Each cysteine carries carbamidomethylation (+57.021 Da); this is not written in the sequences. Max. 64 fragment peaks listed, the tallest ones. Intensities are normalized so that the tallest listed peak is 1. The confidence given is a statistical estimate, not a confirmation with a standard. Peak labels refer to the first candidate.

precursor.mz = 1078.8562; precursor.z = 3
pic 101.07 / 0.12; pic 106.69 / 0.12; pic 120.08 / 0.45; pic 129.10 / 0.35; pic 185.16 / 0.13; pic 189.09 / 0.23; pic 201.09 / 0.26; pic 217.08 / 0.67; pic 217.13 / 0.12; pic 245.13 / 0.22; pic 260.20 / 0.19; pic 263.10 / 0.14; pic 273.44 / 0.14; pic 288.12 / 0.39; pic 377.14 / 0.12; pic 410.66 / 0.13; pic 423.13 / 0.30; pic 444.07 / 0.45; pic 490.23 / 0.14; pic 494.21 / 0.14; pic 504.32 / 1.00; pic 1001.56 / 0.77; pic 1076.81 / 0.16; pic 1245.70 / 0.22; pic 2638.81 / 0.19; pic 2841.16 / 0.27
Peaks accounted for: {"260.20": "y2 +LK", "504.32": "y4 +PF", "1001.56": "y9", "217.08": "b2 +SE", "288.12": "b3 +A", "129.10": "y1-H2O", "189.09": "a2", "201.09": "internal EA", "217.13": "internal PF-CO", "245.13": "internal PF", "263.10": "internal DF", "377.14": "internal FGGD", "423.13": "internal CDF", "101.07": "immonium Q", "120.08": "immonium F"}
Candidate: SEAEQCDFVIFGGDFAAFNKPETGLPFLK
ID confidence: weak

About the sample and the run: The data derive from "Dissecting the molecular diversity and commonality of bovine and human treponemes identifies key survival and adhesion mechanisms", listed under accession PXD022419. Conditions of this sample: material: cell pellet. Cleaved with trypsin. Spectra were acquired on Q Exactive.